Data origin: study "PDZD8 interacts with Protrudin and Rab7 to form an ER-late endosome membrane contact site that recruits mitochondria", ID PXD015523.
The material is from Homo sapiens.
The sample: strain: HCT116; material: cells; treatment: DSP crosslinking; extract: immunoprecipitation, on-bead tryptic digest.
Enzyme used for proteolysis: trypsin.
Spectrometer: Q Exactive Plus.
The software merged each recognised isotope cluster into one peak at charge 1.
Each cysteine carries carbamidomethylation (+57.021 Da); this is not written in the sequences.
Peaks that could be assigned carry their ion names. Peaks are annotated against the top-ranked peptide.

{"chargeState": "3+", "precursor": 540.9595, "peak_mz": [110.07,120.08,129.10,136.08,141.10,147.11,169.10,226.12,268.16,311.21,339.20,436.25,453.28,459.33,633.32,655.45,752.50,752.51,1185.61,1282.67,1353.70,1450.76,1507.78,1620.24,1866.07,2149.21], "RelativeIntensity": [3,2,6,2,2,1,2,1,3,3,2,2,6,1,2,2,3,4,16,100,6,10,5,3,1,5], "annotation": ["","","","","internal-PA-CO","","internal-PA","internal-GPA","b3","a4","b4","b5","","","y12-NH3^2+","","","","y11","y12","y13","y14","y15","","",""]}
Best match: LGPAPPGAASICRPTR
Probability: 90%
Could also be: none found
Calculated mass: 1619.8566 Da
Precursor error: +0.0 ppm
Bonds covered: 5 of 15
Source protein: Insulin receptor substrate 1 (IRS1, P35568)
Species: Homo sapiens
Neutral mass: 1619.857 Da
Stretches of unproven order: P6-R16